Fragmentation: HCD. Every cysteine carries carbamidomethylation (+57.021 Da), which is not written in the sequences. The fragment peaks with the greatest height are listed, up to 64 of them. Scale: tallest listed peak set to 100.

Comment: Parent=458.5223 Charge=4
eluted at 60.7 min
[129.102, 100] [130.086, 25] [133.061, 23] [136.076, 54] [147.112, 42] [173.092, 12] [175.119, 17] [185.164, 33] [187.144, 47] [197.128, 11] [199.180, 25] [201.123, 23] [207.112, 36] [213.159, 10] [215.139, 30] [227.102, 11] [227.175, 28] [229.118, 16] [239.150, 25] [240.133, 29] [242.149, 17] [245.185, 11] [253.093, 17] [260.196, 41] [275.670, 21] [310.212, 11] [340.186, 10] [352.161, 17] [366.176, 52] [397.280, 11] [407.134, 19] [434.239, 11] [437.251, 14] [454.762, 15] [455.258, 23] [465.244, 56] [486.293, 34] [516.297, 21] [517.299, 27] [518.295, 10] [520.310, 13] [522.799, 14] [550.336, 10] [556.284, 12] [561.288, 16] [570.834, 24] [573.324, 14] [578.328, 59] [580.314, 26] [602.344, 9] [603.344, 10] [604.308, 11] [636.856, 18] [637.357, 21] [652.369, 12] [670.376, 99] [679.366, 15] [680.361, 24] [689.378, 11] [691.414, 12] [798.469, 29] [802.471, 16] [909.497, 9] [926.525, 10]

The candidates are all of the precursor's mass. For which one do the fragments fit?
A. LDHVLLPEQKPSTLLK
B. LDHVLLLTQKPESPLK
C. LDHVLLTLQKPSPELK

Option C. The b and y ion matches total 11 for A, 13 for B and 15 for C.

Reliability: almost certain
Peak assignments:
  129.102 y1-H2O
  670.376 y6
  578.328 b5
  465.244 b4
  366.176 b3
  187.144 internal LT-CO
  147.112 y1
  260.196 y2
  486.293 y4
  185.164 internal VL-CO
  215.139 internal LT
  798.469 y7
  227.175 internal LL
  517.299 b9++
  130.086 y1-NH3
  199.180 internal LL-CO
  570.834 y10++
  455.258 y8-NH3++
  201.123 a2
  352.161 internal DHV
  253.093 internal DH
  242.149 internal LQ
  229.118 b2
  454.762 y8-H2O++
  437.251 a4
  573.324 y5
  520.310 y9++
  652.369 y6-H2O
  691.414 b6
  227.102 internal PE
  197.128 internal LT-H2O
  213.159 internal VL
  550.336 a5
  926.525 y8
  340.186 internal PEL
  909.497 y8-NH3